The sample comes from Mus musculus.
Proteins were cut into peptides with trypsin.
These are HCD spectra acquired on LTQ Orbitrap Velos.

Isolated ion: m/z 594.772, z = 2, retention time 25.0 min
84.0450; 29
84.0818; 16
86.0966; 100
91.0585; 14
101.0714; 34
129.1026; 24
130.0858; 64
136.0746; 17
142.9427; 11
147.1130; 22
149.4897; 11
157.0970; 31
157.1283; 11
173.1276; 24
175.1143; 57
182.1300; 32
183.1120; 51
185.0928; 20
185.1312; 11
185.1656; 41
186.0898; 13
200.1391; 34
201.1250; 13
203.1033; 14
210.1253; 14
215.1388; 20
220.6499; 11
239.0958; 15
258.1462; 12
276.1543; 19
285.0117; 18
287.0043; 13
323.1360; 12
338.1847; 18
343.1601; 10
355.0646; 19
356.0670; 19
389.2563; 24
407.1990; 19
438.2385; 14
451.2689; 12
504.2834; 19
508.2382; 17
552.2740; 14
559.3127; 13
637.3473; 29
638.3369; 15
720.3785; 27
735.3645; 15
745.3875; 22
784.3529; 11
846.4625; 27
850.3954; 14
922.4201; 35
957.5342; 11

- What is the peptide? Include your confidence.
  TTSDM[Oxidation]WLYR
Certainty: 0.99

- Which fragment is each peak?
  175.11 y1 | 338.18 y2 | 451.27 y3 | 637.35 y4 | 203.10 b2 | 720.38 y5-CH4SO | 185.09 b2-H2O | 86.10 L/I immonium | 136.07 Y immonium